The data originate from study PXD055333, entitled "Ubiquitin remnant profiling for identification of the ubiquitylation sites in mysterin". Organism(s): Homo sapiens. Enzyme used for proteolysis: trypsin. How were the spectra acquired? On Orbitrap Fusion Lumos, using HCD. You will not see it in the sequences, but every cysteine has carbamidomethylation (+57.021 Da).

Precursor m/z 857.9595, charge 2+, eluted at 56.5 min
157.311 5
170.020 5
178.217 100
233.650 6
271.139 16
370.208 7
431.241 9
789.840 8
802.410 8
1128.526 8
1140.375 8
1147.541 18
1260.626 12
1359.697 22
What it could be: {"LK[GG]VIGQDSSEIHFK": "90%"}
Modified residues: a diglycine remnant of ubiquitin on K2
Chemical formula: C76H123N21O24
Theoretical neutral mass: 1713.9050 Da
Backbone bonds with an ion: 4 of 13
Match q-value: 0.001
From protein: Small ubiquitin-related modifier 1 (SUMO1, P63165)
Species: Homo sapiens
Precursor neutral mass: 1713.904 Da
Residues whose order the peaks leave open: L1-K2, G5-I11, H12-K14
Peak identities: y3 431.241; y10 1147.541; y11 1260.626; y12 1359.697